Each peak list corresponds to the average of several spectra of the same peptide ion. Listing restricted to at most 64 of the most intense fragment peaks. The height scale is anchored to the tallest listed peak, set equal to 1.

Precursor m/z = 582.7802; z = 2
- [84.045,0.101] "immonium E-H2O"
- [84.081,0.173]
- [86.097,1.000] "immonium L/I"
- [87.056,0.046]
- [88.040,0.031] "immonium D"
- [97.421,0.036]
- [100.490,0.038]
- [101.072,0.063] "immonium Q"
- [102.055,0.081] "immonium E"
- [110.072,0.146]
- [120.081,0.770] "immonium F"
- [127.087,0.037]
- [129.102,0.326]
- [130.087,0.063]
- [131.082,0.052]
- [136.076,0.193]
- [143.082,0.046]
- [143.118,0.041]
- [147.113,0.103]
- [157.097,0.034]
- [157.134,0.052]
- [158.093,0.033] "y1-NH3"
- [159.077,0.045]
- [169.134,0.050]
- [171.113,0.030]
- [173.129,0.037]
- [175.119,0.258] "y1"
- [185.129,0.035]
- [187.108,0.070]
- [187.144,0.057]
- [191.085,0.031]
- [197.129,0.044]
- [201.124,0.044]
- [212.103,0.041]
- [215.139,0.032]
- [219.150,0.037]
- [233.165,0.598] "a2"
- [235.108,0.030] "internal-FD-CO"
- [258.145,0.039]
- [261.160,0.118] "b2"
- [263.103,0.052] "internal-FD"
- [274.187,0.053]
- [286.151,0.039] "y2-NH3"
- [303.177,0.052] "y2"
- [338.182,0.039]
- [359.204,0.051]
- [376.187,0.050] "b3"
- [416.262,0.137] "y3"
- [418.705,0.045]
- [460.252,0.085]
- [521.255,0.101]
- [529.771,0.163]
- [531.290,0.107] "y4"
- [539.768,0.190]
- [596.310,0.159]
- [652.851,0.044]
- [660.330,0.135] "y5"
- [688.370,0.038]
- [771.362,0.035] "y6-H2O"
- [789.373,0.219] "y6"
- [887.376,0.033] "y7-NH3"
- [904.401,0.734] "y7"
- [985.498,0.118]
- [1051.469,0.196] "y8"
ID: LFDEEDIQR (0.99)
Mods: none
Source protein: HTH-type transcriptional repressor BluR (bluR, P75989)
Position in protein: 41-49
Taxon: Escherichia coli
Residues whose order the peaks leave open: none

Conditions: The sample was obtained from Escherichia coli. Fragment ions were generated by HCD.